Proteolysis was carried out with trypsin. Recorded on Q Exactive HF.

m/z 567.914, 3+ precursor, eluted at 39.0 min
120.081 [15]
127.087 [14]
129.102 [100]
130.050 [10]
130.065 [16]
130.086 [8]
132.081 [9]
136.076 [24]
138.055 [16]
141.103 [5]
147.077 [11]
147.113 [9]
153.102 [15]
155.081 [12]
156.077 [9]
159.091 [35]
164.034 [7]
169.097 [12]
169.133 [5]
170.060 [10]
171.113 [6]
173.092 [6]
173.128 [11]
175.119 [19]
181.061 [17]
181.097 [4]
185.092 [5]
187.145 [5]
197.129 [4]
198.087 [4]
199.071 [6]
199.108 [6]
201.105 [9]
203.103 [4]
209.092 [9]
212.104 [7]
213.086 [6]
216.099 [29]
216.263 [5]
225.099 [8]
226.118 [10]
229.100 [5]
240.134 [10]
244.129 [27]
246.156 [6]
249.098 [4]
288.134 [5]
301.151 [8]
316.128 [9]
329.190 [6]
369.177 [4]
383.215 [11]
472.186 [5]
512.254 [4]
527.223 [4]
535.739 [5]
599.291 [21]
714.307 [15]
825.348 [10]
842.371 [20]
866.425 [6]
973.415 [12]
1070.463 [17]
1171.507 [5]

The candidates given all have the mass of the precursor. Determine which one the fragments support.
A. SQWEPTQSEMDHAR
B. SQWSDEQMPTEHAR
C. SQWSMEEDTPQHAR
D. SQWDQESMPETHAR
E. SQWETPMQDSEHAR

The answer is E. The b and y ion matches total 6 for A, 5 for B, 4 for C, 4 for D and 12 for E.

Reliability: 99%
Ions assigned:
159.091 immonium W
175.119 y1
198.087 b2-H2O
199.071 b2-NH3
216.099 b2
246.156 y2
383.215 y3
472.186 internal PMQD
512.254 y4
527.223 y9-NH3^2
535.739 y9^2
599.291 y5
714.307 y6
825.348 y7-NH3
842.371 y7
973.415 y8
1070.463 y9
1171.507 y10